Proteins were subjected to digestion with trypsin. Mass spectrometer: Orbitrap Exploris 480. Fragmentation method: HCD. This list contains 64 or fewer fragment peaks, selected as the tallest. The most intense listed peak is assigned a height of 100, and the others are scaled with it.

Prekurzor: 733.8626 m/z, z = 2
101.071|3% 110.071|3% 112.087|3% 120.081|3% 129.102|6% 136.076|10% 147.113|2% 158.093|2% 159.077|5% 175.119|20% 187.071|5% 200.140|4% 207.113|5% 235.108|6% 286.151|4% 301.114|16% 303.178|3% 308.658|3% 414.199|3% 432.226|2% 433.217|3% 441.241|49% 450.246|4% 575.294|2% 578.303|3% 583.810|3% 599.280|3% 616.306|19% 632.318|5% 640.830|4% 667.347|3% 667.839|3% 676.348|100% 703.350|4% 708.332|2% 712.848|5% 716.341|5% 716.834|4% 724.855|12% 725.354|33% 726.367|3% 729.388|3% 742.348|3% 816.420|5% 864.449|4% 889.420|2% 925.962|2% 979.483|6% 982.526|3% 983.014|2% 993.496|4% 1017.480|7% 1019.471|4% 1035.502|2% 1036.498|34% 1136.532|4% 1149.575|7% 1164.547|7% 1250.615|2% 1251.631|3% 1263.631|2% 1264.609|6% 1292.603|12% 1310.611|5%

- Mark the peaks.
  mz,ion
175.119,y1 +R
303.178,y2 +Q
450.246,y3 +F
578.303,y4 +Q
441.241,y6^2 +RF
583.810,y9^2 +IGD
640.830,y10^2 +N
676.348,y11^2 +A
187.071,b2 +DA
301.114,b3 +N
414.199,b4 +I
742.348,b7 +GDR
889.420,b8 +F
1017.480,b9 +Q
1164.547,b10 +F
1292.603,b11 +Q
158.093,y1-NH3
286.151,y2-NH3
433.217,y3-NH3
864.449,y6-NH3
979.483,y7-NH3
1036.498,y8-NH3
1149.575,y9-NH3
575.294,y9-NH3^2
1263.631,y10-NH3
632.318,y10-NH3^2
667.347,y11-H2O^2
667.839,y11-NH3^2
159.077,a2
1264.609,a11
724.855,p-H2O^2
725.354,p-NH3^2
101.071,imm Q
112.087,imm R-NH3
120.081,imm F

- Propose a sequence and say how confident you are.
  DANIGDRFQFQR (almost certain, 99%)

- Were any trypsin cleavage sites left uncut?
  Missed sites: 1, after R7.

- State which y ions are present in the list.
  y1, y2, y3, y4, y6, y9, y10 and y11.